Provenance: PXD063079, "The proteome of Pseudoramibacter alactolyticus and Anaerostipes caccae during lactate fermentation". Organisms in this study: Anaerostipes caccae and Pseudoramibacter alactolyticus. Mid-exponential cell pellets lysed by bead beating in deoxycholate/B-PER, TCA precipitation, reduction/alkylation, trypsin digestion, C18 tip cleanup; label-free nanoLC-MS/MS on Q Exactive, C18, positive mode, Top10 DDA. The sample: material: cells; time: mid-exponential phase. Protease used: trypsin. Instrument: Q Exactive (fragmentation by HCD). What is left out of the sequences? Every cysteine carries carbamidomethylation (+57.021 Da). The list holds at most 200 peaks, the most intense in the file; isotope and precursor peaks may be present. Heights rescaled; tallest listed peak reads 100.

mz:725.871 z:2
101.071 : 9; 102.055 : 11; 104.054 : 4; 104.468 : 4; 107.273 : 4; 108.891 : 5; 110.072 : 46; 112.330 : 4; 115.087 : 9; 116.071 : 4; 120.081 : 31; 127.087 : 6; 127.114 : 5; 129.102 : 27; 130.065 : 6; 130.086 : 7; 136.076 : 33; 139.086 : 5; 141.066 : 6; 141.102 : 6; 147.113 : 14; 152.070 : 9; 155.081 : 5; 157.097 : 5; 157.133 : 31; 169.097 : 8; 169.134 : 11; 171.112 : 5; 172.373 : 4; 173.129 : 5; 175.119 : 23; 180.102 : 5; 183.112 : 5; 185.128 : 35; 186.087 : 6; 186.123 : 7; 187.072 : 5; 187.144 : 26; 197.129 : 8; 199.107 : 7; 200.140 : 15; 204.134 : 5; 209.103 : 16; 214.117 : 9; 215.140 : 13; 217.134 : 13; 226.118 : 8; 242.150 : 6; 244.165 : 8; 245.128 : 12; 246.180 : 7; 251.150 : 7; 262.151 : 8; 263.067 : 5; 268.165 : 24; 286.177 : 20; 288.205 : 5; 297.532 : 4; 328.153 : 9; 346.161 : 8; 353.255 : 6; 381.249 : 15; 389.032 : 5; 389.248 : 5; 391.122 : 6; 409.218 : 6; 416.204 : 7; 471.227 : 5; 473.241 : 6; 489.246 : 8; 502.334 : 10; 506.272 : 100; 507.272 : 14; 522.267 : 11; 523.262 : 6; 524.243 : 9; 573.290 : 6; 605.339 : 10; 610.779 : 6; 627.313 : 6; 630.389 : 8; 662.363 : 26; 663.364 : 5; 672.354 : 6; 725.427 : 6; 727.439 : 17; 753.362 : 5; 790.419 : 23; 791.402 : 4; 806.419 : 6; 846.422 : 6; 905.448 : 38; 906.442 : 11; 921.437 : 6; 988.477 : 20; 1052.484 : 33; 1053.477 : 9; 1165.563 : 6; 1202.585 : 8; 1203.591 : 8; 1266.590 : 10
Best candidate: ALTLM(ox)DQGVPFSR
Confidence in the match: 99%
Mods: oxidation on M5 | Formula: C63H103N17O20S | Calculated mass: 1449.7286 Da | Bond coverage: 11 of 12 | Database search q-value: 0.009 | Protein match: Acyl-CoA dehydrogenase, C-terminal domain protein (HMP0721_1528, E6MHP3) | Protein's organism: Pseudoramibacter alactolyticus | Peptide ends: one end was not made by the enzyme | Residues whose order the peaks leave open: A1-L2
Annotated peaks:
- y1 +R, 175.12
- y2 +S, 262.15
- y3 +F, 409.22
- y4 +P, 506.27
- y5 +V, 605.34
- y6 +G, 662.36
- y7 +Q, 790.42
- y8 +D, 905.45
- y9 +M(ox), 1052.48
- y10 +L, 1165.56
- b2 +AL, 185.13
- b3 +T, 286.18
- y2-17, 245.13
- y4-17, 489.25
- y9-64, 988.48
- b3-18, 268.17
- b4-18, 381.25
- a2, 157.13
- int GV-28, 129.10
- int GV, 157.10
- int VP-28, 169.13
- int QG, 186.09
- int LT-28, 187.14
- int VP, 197.13
- int LT, 215.14
- int M(ox)D, 263.07
- imm(Q), 101.07
- imm(M), 104.05
- imm(F), 120.08
- y4 isotope, 507.27
- y6 isotope, 663.36